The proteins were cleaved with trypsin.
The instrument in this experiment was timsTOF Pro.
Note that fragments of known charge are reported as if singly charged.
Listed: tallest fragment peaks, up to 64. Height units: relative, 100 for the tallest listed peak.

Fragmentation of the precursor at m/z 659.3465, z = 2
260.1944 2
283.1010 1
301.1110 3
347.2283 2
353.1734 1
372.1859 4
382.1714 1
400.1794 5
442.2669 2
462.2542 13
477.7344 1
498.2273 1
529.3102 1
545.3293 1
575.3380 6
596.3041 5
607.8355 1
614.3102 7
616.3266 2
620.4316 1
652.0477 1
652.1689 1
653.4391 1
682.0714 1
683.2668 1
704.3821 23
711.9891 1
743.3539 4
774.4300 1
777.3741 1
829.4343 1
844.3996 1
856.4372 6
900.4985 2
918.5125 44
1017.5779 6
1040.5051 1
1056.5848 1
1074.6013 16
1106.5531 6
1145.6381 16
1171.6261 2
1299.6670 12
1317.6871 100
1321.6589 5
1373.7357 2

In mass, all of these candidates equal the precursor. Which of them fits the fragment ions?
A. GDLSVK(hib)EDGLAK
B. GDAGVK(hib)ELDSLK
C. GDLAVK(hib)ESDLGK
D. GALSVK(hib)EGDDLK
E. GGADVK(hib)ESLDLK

Chosen: B (GDAGVK(hib)ELDSLK).

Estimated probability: 0.90
Interpreted peaks: y2 = 260.19, y3 = 347.23, y4 = 462.25, y5 = 575.34, y6 = 704.38, y7 = 918.51, y8 = 1017.58, y9 = 1074.60, y10 = 1145.64, b4 = 301.11, b5 = 400.18, b6 = 614.31, b7 = 743.35, b7^2+ = 372.19, b8 = 856.44, y7-18 = 900.50, y9-18 = 1056.58, b4-18 = 283.10, b5-18 = 382.17, b6-18 = 596.30, p = 1317.69, AGVK(hib) internal = 442.27